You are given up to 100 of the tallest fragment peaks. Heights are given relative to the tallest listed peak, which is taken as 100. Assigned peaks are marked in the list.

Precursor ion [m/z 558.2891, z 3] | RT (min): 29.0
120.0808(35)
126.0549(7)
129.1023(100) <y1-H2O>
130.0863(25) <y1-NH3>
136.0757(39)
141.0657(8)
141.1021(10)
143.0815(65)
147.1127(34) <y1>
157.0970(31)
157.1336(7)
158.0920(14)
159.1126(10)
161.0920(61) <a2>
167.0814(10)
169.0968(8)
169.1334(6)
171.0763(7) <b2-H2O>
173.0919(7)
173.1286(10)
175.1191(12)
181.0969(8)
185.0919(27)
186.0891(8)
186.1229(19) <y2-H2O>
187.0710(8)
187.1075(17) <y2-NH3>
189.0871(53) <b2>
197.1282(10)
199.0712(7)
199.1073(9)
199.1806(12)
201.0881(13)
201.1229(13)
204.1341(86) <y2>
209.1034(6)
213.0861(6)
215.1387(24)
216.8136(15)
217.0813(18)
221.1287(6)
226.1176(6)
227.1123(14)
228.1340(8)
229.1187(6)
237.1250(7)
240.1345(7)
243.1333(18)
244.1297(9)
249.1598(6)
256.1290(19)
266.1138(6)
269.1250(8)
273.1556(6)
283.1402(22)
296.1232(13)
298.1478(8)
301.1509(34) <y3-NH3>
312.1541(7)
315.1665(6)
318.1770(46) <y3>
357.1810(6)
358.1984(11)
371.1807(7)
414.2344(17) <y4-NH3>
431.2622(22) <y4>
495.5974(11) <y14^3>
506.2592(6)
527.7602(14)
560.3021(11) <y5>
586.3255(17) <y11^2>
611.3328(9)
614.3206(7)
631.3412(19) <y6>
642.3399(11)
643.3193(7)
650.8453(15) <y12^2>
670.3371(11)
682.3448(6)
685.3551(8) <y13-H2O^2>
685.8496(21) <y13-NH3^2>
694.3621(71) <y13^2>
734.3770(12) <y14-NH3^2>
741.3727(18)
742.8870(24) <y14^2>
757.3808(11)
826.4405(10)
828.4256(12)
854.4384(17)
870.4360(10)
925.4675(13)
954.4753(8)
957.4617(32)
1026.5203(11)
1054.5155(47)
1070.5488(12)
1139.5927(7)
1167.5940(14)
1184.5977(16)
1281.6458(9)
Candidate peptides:
1. STPSEAERAIAELNGK - 99%
Mods: none
Chemical formula: C69H117N21O27
Mass error: +1.6 ppm
Backbone bonds with an ion: 10 of 15
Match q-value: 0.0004
Observed mass: 1671.845 Da
Peptide ends: one end was not made by the enzyme

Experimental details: Recorded for this sample: organism: Alternaria alternata; material: resting conidia. Peptides were produced with trypsin as the protease. Instrument for these spectra: Q Exactive.